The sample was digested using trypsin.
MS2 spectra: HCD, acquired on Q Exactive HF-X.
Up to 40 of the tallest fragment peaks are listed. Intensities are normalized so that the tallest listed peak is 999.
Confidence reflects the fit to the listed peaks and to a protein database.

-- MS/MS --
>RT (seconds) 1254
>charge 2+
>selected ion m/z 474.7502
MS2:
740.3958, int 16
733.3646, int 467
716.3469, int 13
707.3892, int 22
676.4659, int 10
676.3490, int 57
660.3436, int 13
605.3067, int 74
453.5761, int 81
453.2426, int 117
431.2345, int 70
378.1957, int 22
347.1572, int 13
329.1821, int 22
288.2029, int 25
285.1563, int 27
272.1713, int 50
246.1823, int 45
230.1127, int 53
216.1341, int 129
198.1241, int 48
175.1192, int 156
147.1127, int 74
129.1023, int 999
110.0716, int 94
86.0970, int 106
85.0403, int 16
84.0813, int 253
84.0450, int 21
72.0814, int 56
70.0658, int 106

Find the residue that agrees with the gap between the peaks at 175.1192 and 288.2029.
The distance between the peaks is 113.0837, which fits the residue mass of leucine or isoleucine (L/I), 113.0841.

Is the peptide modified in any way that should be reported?
None.

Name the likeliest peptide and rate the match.
SKGAGEMLR [0.99]

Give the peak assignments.
733.3646 [y7]; 84.0813 [imm. K-NH3]; 175.1192 [y1]; 216.1341 [b2]; 86.0970 [imm. L/I]; 605.3067 [y5]; 431.2345 [y8^2]; 676.3490 [y6]; 198.1241 [b2-H2O]; 288.2029 [y2]; 84.0450 [imm. E-H2O]

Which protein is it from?
Serine/threonine-protein kinase PRP4 homolog (Prp4k, Q61136), residues 202 to 210 (not unique: other genes encoding it, 1).

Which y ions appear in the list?
y1, y2, y5, y6, y7 and y8.

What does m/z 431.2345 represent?
The ion y8^2 gives the peak at m/z 431.2345; it corresponds to the last 8 residues (KGAGEMLR), charge 2+.

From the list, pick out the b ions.
b2.